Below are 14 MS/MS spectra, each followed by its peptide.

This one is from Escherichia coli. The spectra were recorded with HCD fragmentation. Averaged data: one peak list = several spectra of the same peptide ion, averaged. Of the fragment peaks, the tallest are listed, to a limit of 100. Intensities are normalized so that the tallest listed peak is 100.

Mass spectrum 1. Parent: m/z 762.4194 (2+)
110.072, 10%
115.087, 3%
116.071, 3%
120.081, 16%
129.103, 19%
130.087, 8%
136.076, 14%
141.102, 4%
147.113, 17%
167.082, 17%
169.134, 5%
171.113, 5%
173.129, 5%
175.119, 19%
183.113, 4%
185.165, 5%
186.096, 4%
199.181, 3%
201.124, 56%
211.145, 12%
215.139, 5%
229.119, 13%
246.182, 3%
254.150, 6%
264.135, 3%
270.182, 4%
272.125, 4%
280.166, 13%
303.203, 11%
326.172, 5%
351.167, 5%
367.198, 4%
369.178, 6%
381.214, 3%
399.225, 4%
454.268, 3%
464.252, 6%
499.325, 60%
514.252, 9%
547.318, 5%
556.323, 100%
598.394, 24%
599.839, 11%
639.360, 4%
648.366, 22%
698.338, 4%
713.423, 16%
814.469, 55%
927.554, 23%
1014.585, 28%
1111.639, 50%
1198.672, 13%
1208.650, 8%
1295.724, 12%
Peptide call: DIPSPSITDVPVGVK
Match probability: 99%
Fragment assignments:
- y11++, 556.323
- y5+, 499.325
- a2+, 201.124
- y8+, 814.469
- y11+, 1111.639
- y10+, 1014.585
- y6+, 598.394
- y9+, 927.554
- y13++, 648.366
- y1-H2O+, 129.103
- y1+, 147.113
- y7+, 713.423
- b2+, 229.119
- y12+, 1198.672
- y13+, 1295.724
- internal-IP, 211.145
- y3+, 303.203
- y12++, 599.839
- internal-PSITD, 514.252
- y1-NH3+, 130.087
- internal-PVG, 254.150
- internal-PSPS, 369.178
- y11-H2O++, 547.318
- internal-IT, 215.139
- b3+, 326.172
- y8-NH3++, 399.225
- y13-H2O++, 639.360
- internal-SPS, 272.125
- y2+, 246.182

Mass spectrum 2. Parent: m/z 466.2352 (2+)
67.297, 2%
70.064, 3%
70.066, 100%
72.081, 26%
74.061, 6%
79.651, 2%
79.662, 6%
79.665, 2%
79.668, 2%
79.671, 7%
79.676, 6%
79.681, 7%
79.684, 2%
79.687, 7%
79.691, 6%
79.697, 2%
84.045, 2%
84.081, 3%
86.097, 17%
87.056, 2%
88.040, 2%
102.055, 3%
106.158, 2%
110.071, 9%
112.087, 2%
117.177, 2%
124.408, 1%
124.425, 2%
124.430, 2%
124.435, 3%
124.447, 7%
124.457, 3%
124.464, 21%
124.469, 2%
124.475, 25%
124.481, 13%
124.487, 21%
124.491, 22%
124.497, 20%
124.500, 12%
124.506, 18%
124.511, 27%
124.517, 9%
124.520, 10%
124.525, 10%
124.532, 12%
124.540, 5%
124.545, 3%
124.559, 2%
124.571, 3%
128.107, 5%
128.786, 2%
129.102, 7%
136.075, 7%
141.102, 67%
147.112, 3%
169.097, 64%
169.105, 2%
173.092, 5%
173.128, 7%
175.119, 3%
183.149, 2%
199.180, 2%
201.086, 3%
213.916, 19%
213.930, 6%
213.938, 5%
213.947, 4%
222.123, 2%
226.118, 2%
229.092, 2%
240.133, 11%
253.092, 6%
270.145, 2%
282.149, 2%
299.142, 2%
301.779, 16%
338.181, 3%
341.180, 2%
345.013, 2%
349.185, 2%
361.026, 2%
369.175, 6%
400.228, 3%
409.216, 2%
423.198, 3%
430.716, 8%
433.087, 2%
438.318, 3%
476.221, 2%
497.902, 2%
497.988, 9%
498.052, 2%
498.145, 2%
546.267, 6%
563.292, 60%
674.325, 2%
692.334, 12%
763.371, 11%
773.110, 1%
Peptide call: APAEPQRY
Match probability: 99%
Fragment assignments:
- P immonium, 70.066
- a2+, 141.102
- b2+, 169.097
- y4+, 563.292
- y5+, 692.334
- y6+, 763.371
- b3+, 240.133
- y7++, 430.716
- Y immonium, 136.075
- b4+, 369.175
- y4-NH3+, 546.267
- internal-AE-CO, 173.092
- y2+, 338.181
- E immonium, 102.055
- internal-AE, 201.086
- E-H2O immonium, 84.045
- b3-H2O+, 222.123
- a4+, 341.180
- internal-PQ, 226.118
- R-NH3 immonium, 112.087
- y5-H2O+, 674.325
- y4++, 282.149

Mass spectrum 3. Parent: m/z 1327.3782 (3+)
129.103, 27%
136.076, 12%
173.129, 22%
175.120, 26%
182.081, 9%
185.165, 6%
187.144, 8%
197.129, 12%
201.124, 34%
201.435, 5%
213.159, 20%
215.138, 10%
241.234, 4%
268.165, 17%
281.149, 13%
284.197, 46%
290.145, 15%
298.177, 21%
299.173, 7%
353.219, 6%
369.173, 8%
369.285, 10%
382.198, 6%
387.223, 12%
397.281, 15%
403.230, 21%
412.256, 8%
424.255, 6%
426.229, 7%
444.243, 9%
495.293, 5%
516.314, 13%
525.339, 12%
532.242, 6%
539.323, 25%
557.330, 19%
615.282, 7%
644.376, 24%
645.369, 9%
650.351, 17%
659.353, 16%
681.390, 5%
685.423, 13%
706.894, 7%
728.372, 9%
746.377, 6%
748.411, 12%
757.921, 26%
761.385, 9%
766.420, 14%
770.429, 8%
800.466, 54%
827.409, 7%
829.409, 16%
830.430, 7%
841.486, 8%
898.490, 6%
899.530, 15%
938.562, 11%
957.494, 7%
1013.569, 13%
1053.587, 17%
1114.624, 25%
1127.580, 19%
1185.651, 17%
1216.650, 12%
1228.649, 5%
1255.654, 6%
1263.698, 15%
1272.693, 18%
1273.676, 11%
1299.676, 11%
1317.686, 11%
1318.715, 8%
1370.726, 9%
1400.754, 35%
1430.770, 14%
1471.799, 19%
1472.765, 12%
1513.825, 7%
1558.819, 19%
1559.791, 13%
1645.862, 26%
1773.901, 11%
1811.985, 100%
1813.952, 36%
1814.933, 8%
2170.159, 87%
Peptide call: ASKAAVAFLGTAIDAAHTNVLALQSSAAGSATNVGVQILDR
Match probability: 90%
Fragment assignments:
- y37++, 1811.985
- y22+, 2170.159
- y7+, 800.466
- internal-VLA, 284.197
- y14+, 1400.754
- y17+, 1645.862
- y1+, 175.120
- y10+, 1114.624
- y5+, 644.376
- y3+, 403.230
- internal-VL, 213.159
- y16+, 1558.819
- y15+, 1471.799
- y12+, 1272.693
- b14-NH3++, 650.351
- y11+, 1185.651
- y8+, 899.530
- y2+, 290.145
- internal-VLAL, 397.281
- y9+, 1013.569
- y4+, 516.314
- b28-NH3++, 1317.686
- y12+ M+1, 1273.676
- b14-NH3+, 1299.676
- y18+, 1773.901
- b15-NH3+, 1370.726
- y5+ M+1, 645.369
- b9-H2O+, 841.486
- y12-NH3+, 1255.654
- internal-VL-CO, 185.165

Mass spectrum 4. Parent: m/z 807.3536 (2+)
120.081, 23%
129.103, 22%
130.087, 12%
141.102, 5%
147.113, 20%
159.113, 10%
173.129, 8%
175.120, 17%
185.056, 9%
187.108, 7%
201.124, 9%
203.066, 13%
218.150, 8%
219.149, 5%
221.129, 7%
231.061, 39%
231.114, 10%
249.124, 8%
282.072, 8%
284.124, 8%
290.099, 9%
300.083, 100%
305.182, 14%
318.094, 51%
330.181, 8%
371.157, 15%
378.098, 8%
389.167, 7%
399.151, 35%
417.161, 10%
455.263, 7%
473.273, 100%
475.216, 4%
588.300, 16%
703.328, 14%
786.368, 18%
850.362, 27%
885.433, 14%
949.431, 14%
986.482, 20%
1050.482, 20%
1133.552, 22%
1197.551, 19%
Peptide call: DDSVFTVM[Oxidation]DDPASAK
Match probability: 99%
Fragment assignments:
- y5+, 473.273
- b3-H2O+, 300.083
- b3+, 318.094
- b2+, 231.061
- b4-H2O+, 399.151
- y8+, 850.362
- F immonium, 120.081
- y1-H2O+, 129.103
- y11-CH4SO+, 1133.552
- y1+, 147.113
- y10+, 1050.482
- y10-CH4SO+, 986.482
- y11+, 1197.551
- y8-CH4SO+, 786.368
- y6+, 588.300
- internal-DPAS, 371.157
- y3+, 305.182
- y9+, 949.431
- y9-CH4SO+, 885.433
- y7+, 703.328
- a2+, 203.066
- y1-NH3+, 130.087
- b4+, 417.161
- internal-FT-H2O, 231.114
- internal-SV-CO, 159.113
- a3+, 290.099
- y2-NH3+, 201.124
- internal-M[Oxidation]DD, 378.098
- y2+, 218.150
- internal-FT, 249.124
- internal-DPA, 284.124
- a4+, 389.167
- y5-H2O+, 455.263
- internal-SV, 187.108
- internal-FT-CO, 221.129
- y9++, 475.216

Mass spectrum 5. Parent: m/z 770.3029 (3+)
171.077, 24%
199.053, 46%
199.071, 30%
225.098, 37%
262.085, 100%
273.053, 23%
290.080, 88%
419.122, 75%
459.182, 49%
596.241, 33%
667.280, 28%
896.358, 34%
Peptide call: C[Carbamidomethyl]EEVDC[Carbamidomethyl]QNHGNAEVAHSESH
Match probability: 90%
Fragment assignments:
- a2+, 262.085
- b2+, 290.080
- b3+, 419.122
- y4+, 459.182
- y2-H2O+, 225.098
- y16++, 896.358
- y5+, 596.241
- y6+, 667.280

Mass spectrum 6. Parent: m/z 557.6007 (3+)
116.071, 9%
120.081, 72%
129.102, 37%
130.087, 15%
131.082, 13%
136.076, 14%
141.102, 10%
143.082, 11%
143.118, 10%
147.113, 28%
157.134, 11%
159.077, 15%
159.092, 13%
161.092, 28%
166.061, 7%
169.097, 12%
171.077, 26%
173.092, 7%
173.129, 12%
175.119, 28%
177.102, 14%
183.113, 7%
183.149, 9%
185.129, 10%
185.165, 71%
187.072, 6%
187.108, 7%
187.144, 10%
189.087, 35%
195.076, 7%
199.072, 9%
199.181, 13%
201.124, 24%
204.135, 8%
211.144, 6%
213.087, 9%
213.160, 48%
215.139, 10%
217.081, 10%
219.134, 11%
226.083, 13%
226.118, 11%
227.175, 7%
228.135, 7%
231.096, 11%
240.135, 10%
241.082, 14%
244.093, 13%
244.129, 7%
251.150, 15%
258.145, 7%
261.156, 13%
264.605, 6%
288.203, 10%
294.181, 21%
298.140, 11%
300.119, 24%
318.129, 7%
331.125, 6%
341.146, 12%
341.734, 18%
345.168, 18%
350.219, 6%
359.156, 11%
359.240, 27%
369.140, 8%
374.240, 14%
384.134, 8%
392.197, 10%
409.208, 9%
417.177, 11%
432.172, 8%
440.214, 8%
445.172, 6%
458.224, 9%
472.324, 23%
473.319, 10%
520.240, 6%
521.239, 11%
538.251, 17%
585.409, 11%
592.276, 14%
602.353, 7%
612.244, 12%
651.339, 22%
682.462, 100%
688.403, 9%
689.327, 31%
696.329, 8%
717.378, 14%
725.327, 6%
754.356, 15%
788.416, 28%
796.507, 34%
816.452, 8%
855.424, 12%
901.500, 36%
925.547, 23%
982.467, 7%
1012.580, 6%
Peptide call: ASVIHMDIDPAEMNK
Match probability: 90%
Fragment assignments:
- y1-H2O+, 129.102
- y6+, 689.327
- y1+, 147.113
- y6++, 345.168
- y1-NH3+, 130.087
- b7+, 754.356
- b2+, 159.077
- y5+, 592.276
- y2++, 131.082
- y2+, 261.156
- y4+, 521.239
- y3+, 392.197
- b3-H2O+, 240.135
- b3+, 258.145
- b9+, 982.467
- y2-NH3+, 244.129

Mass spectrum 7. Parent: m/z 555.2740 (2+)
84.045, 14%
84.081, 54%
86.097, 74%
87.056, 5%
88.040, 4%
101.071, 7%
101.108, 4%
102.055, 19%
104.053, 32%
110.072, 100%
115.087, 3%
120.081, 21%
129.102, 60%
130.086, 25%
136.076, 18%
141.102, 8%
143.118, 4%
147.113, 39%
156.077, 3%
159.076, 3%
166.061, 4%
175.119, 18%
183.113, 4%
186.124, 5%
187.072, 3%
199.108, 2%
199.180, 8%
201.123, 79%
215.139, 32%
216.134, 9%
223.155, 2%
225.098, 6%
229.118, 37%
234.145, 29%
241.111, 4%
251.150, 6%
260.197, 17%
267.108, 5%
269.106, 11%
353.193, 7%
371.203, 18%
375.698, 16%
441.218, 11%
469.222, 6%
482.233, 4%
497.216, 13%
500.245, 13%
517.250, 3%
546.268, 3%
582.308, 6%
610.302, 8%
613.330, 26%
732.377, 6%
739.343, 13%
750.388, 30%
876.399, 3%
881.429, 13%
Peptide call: DLMHLEHSK
Match probability: 99%
Fragment assignments:
- H immonium, 110.072
- a2+, 201.123
- L/I immonium, 86.097
- y1-H2O+, 129.102
- K-NH3 immonium, 84.081
- y1+, 147.113
- b2+, 229.118
- M immonium, 104.053
- y6+, 750.388
- y2+, 234.145
- y5+, 613.330
- y1-NH3+, 130.086
- E immonium, 102.055
- y3+, 371.203
- y6++, 375.698
- E-H2O immonium, 84.045
- y4+, 500.245
- y7+, 881.429
- b4+, 497.216
- b6+, 739.343
- y7++, 441.218
- internal-MH, 269.106
- y2-H2O+, 216.134
- b5+, 610.302
- y3-H2O+, 353.193
- a4+, 469.222
- internal-HL, 251.150
- internal-HS, 225.098
- y6-H2O+, 732.377
- a5+, 582.308
- internal-EH, 267.108
- internal-MH-CO, 241.111
- y4-H2O+, 482.233
- a1+, 88.040
- K immonium, 101.108
- p-H2O++, 546.268
- internal-HLEH, 517.250
- b7+, 876.399
- internal-HL-CO, 223.155

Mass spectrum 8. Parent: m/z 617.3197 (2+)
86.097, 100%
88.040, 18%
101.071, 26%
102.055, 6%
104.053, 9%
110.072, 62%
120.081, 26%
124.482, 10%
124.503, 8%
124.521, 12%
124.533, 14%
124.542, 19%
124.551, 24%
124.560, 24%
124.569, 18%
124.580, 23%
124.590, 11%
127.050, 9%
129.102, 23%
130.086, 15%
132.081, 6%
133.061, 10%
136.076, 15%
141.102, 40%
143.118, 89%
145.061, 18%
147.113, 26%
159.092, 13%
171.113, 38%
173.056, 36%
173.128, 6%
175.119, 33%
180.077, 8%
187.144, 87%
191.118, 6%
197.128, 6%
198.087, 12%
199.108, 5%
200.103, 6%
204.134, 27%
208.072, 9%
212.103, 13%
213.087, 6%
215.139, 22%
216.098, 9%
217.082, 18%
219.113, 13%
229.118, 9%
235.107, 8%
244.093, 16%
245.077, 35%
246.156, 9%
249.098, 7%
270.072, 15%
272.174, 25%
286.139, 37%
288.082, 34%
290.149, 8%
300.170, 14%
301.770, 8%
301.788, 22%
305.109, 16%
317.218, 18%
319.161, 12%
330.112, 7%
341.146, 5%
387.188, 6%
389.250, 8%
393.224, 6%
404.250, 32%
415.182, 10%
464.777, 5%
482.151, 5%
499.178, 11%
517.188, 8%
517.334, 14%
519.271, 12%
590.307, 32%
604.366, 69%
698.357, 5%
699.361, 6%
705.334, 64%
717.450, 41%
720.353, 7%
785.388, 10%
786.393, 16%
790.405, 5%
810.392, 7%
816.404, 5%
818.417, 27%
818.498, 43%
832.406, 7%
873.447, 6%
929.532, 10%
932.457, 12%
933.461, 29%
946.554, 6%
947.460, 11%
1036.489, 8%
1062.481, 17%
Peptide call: DGDQTISLSGLK
Match probability: 99%
Fragment assignments:
- L/I immonium, 86.097
- y6+, 604.366
- y8+, 818.498
- y7+, 717.450
- b2+, 173.056
- b3+, 288.082
- y4+, 404.250
- Q immonium, 101.071
- y1+, 147.113
- y1-H2O+, 129.102
- a1+, 88.040
- a2+, 145.061
- y3+, 317.218
- y1-NH3+, 130.086
- b3-H2O+, 270.072
- y5+, 517.334
- b5-H2O+, 499.178
- y9-NH3+, 929.532
- b5+, 517.188
- y9+, 946.554
- y9-H2O++, 464.777

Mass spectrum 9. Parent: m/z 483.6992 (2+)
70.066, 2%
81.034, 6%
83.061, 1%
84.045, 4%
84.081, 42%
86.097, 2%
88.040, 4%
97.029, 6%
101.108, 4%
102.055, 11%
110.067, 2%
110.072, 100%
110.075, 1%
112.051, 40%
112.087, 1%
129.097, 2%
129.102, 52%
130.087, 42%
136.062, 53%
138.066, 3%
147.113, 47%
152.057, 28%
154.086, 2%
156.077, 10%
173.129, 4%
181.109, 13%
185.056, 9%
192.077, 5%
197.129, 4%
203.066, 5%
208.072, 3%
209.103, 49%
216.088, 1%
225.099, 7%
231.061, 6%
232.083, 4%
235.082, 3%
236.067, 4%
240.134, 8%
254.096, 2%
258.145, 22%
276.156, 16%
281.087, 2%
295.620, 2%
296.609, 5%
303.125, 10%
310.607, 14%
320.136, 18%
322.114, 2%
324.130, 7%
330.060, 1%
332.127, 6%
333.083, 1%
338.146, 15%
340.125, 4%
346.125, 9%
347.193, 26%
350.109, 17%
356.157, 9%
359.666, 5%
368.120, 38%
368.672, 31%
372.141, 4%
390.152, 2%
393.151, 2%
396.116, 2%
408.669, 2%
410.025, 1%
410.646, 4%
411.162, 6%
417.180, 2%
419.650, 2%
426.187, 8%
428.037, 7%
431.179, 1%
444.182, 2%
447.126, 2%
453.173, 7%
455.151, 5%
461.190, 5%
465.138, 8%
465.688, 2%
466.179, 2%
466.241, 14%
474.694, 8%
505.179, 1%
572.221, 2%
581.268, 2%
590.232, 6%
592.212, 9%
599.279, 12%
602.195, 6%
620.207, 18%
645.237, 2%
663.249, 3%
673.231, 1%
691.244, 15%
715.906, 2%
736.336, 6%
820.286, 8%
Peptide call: DDHDHAEK
Match probability: 99%
Fragment assignments:
- H immonium, 110.072
- y1-H2O+, 129.102
- internal-HA, 209.103
- y1+, 147.113
- y1-NH3+, 130.087
- K-NH3 immonium, 84.081
- b3+, 368.120
- y6++, 368.672
- y3+, 347.193
- y2-H2O+, 258.145
- b5+, 620.207
- internal-HAE-H2O, 320.136
- b3-H2O+, 350.109
- y2+, 276.156
- b6+, 691.244
- internal-HAE, 338.146
- b5++, 310.607
- y4-H2O+, 466.241
- internal-HA-CO, 181.109
- y5+, 599.279
- E immonium, 102.055
- a5+, 592.212
- b6++, 346.125
- b4-H2O+, 465.138
- y7++, 426.187
- p-H2O++, 474.694
- b7+, 820.286
- internal-DHA, 324.130
- internal-DHAE, 453.173
- y6+, 736.336
- b5-H2O+, 602.195
- b2+, 231.061
- a2+, 203.066
- y6-H2O++, 359.666
- internal-HDHA, 461.190
- b7++, 410.646
- a1+, 88.040
- a3+, 340.125
- E-H2O immonium, 84.045
- K immonium, 101.108
- a6+, 663.249
- internal-HDH, 390.152
- y7-H2O++, 417.180
- y5-H2O+, 581.268
- b6-H2O+, 673.231
- internal-DHDH, 505.179

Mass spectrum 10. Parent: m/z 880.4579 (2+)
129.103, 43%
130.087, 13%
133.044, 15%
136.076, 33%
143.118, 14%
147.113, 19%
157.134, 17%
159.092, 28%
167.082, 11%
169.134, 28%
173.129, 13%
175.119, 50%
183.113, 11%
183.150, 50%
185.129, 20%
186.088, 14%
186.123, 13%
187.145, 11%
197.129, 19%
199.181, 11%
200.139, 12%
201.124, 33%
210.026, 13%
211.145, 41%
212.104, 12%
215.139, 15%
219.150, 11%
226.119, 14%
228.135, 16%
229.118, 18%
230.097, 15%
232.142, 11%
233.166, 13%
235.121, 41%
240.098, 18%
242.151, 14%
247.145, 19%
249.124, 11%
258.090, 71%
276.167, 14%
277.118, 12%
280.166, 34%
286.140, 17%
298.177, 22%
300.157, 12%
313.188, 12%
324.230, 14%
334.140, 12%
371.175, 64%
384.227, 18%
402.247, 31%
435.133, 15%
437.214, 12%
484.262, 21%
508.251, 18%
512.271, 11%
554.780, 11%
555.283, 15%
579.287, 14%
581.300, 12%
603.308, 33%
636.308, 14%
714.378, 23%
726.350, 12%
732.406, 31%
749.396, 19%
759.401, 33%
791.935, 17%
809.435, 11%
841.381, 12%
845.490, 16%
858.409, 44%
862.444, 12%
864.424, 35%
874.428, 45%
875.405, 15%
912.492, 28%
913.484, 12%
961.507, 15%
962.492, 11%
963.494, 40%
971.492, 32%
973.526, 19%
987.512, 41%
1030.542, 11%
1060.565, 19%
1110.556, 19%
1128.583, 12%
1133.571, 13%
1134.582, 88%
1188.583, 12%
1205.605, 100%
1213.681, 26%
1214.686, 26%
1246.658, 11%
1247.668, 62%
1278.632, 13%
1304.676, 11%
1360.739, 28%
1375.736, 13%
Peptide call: AN[Deamidated]VVAVPHIGSATHETR
Match probability: 99%
Fragment assignments:
- y11+, 1205.605
- y1+, 175.119
- y8+, 858.409
- y11++, 603.308
- y9+, 971.492
- b3+, 286.140
- y10++ M+1, 555.283
- y2+, 276.167
- y8-NH3+, 841.381
- y11-NH3+, 1188.583
- y10++, 554.780
- y12+, 1304.676

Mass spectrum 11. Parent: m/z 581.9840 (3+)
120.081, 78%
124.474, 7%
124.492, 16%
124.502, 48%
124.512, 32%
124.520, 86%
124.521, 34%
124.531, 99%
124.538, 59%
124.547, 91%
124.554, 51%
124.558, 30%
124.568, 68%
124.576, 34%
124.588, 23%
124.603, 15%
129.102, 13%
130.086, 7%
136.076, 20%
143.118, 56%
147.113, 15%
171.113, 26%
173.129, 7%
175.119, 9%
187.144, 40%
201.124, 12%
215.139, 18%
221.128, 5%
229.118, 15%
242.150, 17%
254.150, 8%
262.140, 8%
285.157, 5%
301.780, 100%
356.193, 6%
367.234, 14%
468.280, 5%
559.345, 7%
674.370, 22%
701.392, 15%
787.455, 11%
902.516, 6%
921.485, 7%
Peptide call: AVTLLDESQLDALLDK
Match probability: 90%
Fragment assignments:
- a2+, 143.118
- b2+, 171.113
- y6+, 674.370
- y1+, 147.113
- b4-H2O+, 367.234
- y1-H2O+, 129.102
- y7+, 787.455
- y2+, 262.140
- b3-H2O+, 254.150
- y5+, 559.345
- y1-NH3+, 130.086

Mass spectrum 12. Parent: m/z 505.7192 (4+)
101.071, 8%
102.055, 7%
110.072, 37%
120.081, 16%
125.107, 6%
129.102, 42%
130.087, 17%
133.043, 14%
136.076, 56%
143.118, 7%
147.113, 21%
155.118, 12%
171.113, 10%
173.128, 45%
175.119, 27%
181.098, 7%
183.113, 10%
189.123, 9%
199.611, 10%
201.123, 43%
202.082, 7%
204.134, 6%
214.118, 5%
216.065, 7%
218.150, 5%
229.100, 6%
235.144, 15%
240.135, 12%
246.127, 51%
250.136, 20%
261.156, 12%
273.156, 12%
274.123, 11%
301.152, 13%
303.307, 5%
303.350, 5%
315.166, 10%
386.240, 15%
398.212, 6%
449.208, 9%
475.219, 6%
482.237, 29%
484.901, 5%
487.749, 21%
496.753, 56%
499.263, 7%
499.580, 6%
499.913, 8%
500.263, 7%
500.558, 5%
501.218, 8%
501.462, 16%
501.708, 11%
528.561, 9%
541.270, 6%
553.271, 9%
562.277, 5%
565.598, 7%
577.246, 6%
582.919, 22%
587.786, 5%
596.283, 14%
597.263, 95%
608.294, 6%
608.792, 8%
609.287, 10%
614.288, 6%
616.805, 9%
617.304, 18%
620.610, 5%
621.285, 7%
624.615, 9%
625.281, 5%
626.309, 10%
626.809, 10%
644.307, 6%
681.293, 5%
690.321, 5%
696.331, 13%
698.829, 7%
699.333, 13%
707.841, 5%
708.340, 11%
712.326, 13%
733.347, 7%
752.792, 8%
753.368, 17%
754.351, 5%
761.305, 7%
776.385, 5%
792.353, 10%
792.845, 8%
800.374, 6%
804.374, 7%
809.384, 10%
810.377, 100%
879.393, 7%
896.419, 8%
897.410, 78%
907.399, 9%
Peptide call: C[Carbamidomethyl]LYC[Carbamidomethyl]HNRDTWDTHGGK
Match probability: 99%
Fragment assignments:
- y6-NH3+, 597.263
- Y immonium, 136.076
- a2+, 246.127
- y1-H2O+, 129.102
- H immonium, 110.072
- y5-NH3+, 482.237
- y14+++, 582.919
- y1+, 147.113
- y5++, 250.136
- y1-NH3+, 130.087
- p-NH3++++, 501.462
- y6-H2O+, 596.283
- a1+, 133.043
- y12++, 712.326
- y3+, 261.156
- b2+, 274.123
- p-NH3++++ M+1, 501.708
- y13++, 792.353
- y4++, 199.611
- y13+++, 528.561
- y13++ M+1, 792.845
- b11-NH3++, 752.792
- p-H2O++++, 501.218
- b11++, 761.305
- y5+, 499.263
- y2+, 204.134
- y7+, 800.374
- y4+, 398.212
- y12+++, 475.219
- y6+, 614.288
- y15+++, 620.610

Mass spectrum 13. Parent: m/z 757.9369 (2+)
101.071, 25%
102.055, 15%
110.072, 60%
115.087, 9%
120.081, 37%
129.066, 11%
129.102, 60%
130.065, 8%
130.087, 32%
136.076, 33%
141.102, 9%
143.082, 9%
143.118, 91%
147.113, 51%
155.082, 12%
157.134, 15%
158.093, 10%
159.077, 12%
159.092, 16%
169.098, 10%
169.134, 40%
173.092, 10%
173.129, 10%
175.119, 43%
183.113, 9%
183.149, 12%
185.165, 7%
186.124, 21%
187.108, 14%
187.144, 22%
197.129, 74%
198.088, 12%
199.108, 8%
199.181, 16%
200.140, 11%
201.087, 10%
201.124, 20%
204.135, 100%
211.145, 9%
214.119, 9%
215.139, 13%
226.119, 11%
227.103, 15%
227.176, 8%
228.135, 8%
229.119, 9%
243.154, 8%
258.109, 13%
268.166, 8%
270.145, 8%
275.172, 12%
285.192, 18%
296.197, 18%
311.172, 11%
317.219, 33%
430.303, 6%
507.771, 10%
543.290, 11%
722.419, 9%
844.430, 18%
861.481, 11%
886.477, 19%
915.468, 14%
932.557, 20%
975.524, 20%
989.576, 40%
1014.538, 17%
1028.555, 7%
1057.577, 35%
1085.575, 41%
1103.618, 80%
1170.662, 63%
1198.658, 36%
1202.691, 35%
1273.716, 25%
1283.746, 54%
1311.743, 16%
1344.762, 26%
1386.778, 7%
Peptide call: AVAAVNGPIAQALIGK, carrying a sodium ion in place of a proton (+21.982 Da) at an undetermined site
Match probability: 99%
Fragment assignments:
- a2+, 143.118
- y11+, 1103.618
- y10+, 989.576
- y12+, 1202.691
- y14+, 1344.762
- y13+, 1273.716
- Q immonium, 101.071
- y9+, 932.557
- b11-NH3+, 975.524
- y2+, 226.119
- y1+, 169.098
- y7+, 722.419
- internal-GPI, 268.166

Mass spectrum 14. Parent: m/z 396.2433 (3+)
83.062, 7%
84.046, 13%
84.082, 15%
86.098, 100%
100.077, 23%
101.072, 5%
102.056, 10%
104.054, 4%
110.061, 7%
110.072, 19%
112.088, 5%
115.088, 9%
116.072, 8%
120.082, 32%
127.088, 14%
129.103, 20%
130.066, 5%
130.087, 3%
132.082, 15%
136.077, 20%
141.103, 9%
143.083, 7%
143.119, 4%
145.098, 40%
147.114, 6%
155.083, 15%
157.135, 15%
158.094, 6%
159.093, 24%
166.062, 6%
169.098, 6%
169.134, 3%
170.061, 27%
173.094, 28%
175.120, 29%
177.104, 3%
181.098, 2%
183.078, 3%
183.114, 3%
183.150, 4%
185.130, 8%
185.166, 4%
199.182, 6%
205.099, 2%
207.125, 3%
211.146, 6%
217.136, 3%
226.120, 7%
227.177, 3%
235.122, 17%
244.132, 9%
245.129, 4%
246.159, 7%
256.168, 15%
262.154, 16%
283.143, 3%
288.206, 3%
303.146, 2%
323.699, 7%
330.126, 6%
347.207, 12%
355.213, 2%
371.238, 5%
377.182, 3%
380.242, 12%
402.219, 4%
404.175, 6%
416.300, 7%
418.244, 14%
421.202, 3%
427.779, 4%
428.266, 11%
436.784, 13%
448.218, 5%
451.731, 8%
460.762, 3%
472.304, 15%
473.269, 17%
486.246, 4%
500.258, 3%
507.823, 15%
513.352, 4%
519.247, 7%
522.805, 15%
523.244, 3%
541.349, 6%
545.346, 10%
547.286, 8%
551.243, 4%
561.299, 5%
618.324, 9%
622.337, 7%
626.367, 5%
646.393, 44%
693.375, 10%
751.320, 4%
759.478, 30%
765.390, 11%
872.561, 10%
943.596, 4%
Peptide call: ATAALLTEKLR
Match probability: 99%
Fragment assignments:
- L/I immonium, 86.098
- y5+, 646.393
- a2+, 145.098
- y6+, 759.478
- y1+, 175.120
- b2+, 173.094
- b2-H2O+, 155.083
- internal-AL-CO, 157.135
- K-NH3 immonium, 84.082
- y8++, 472.304
- internal-AAL, 256.168
- y9++, 507.823
- E-H2O immonium, 84.046
- y7++, 436.784
- y6++, 380.242
- E immonium, 102.056
- y7+, 872.561
- y4+, 545.346
- internal-AA-CO, 115.088
- b3+, 244.132
- internal-AL, 185.130
- b3-H2O+, 226.120
- y3+, 416.300
- y5++, 323.699
- internal-AA, 143.083
- internal-LL-CO, 199.182
- y1-NH3+, 158.094
- R-NH3 immonium, 112.088
- y6-H2O++, 371.238
- y8+, 943.596
- y7-H2O++, 427.779
- internal-LL, 227.177
- y2+, 288.206